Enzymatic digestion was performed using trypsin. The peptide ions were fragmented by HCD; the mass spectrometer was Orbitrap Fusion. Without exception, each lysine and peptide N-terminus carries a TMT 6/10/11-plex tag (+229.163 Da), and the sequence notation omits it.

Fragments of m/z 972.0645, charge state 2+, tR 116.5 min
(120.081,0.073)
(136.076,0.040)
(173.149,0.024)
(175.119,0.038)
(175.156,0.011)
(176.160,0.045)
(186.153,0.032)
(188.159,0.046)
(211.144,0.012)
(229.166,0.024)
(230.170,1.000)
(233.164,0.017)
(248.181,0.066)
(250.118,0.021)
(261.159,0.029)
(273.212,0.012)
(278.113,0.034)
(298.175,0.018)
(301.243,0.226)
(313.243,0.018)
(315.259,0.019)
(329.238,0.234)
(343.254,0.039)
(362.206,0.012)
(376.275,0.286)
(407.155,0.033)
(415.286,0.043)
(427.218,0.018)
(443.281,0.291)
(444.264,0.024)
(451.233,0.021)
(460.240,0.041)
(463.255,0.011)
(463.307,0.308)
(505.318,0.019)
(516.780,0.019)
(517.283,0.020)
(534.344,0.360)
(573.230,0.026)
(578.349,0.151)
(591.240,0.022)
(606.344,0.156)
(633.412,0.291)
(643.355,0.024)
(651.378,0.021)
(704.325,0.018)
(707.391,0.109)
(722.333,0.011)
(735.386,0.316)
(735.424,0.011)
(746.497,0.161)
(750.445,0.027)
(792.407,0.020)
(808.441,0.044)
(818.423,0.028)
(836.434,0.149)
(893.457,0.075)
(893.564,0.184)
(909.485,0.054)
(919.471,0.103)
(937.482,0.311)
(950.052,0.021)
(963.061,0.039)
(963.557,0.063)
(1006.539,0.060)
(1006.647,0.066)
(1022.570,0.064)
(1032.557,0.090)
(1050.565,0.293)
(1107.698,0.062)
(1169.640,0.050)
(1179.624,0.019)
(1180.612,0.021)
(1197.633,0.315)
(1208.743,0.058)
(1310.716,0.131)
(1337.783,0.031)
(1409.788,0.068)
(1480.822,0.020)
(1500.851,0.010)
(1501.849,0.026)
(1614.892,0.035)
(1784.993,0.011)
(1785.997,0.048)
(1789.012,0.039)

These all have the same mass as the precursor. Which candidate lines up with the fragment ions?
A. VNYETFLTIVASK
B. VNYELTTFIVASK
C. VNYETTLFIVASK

Option C. Matched fragment ions of the b and y series: 19 for A, 19 for B and 23 for C.

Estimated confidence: 99%
Ions assigned: y1 +K 376.28, y2 +S 463.31, y3 +A 534.34, y4 +V 633.41, y5 +I 746.50, y6 +F 893.56, y7 +L 1006.65, y8 +T 1107.70, y9 +T 1208.74, y10 +E 1337.78, y11 +Y 1500.85, y12 +N 1614.89, b1 +V 329.24, b2 +N 443.28, b3 +Y 606.34, b4 +E 735.39, b5 +T 836.43, b6 +T 937.48, b7 +L 1050.57, b8 +F 1197.63, b9 +I 1310.72, b10 +V 1409.79, b11 +A 1480.82, b5-18 818.42, b6-18 919.47, b7-18 1032.56, b8-18 1179.62, b8-17 1180.61, a1 301.24, a2 415.29, a3 578.35, a4 707.39, a5 808.44, a6 909.49, a7 1022.57, a8 1169.64, parent-18(2+) 963.06, parent-17(2+) 963.56, internal LF-28 233.16, internal NY-28 250.12, internal LF 261.16, internal NY 278.11, internal TLF 362.21, internal NYE 407.16, internal TTLF 463.26, immonium F 120.08, immonium Y 136.08, tag ion 230.17